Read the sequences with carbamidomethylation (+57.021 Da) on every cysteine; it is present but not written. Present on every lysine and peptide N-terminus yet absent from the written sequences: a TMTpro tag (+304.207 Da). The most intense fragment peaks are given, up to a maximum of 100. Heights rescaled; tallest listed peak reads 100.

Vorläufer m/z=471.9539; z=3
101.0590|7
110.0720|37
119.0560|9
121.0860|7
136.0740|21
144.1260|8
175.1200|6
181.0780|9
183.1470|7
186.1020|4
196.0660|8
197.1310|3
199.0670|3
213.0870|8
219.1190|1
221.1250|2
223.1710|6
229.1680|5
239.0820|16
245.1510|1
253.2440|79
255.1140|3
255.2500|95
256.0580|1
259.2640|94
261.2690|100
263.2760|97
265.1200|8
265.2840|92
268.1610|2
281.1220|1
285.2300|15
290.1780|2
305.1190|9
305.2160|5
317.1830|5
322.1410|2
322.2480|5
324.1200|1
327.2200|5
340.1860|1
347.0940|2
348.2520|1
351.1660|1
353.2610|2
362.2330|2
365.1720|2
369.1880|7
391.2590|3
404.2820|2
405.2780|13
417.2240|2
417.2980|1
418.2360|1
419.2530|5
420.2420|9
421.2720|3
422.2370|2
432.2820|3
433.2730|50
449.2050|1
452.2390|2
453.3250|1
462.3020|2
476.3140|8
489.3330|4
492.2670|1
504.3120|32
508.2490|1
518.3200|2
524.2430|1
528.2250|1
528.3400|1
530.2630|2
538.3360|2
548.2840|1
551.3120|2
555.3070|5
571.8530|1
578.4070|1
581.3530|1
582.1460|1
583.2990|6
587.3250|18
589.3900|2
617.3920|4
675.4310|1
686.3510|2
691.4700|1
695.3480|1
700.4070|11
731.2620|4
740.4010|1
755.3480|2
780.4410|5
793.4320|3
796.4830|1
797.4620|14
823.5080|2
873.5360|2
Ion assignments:
175.1200 y1+ +R
417.2240 y3+ +QN
587.3250 y5+ +GL
700.4070 y6+ +I
797.4620 y7+ +P
433.2730 b1+ +Q
504.3120 b2+ +A
617.3920 b3+ +I
780.4410 y7-NH3+
405.2780 a1+
476.3140 a2+
589.3900 a3+
305.2160 whole tag
Sequence: QAIPIGLQNR - 98%
Chemical formula: C56[13C]7H109N17[15N]2O17
Calculated monoisotopic mass: 1412.8424 Da
Mass error: -1.8 ppm
Explained intensity: 16%
Backbone bonds with an ion: 7 of 9
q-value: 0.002
Source protein: Probable ATP-dependent RNA helicase DDX23 (Ddx23, G3I6K0)
Residues: 419-428
Organism: Cricetulus griseus
Neutral mass: 1412.840 Da
Residues whose order the peaks leave open: G6-L7, Q8-N9

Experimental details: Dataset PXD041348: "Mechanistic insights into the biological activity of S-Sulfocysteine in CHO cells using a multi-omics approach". The sample was prepared from Cricetulus griseus. The sample: run type: fraction series; strain: CHO-K1 GS; material: cells; extract: tryptic peptides, high pH reversed-phase fraction; fraction: fraction 3. Proteins were proteolysed with trypsin. These spectra were measured on timsTOF Pro.